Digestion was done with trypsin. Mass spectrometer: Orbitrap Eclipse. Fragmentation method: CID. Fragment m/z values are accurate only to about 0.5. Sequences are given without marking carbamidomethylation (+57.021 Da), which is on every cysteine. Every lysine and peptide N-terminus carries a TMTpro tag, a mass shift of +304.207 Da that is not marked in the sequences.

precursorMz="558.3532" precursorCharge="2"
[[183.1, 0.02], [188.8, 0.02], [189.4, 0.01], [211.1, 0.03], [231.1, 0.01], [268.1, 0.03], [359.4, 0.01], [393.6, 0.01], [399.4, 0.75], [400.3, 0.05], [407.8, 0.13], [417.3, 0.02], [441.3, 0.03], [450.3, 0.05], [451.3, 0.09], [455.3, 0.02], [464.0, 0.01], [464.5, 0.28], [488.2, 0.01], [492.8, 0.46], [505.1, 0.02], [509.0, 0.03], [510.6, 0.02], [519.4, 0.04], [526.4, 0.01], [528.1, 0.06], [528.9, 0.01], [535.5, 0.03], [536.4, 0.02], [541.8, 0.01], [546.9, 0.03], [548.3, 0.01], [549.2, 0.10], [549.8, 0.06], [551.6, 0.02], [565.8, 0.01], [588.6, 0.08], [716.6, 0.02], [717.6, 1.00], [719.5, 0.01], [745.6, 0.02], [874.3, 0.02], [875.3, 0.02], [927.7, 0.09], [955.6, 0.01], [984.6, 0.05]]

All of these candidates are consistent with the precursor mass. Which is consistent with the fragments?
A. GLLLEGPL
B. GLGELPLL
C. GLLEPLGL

C = GLLEPLGL. Compare the matched b and y ions: 3 for A, 2 for B and 7 for C.

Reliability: 98%
Explained peaks: 717.6 is b4, 399.4 is y4, 549.2 is precursor-H2O 2+, 927.7 is b6, 588.6 is b3, 984.6 is b7, 400.3 is y4 isotope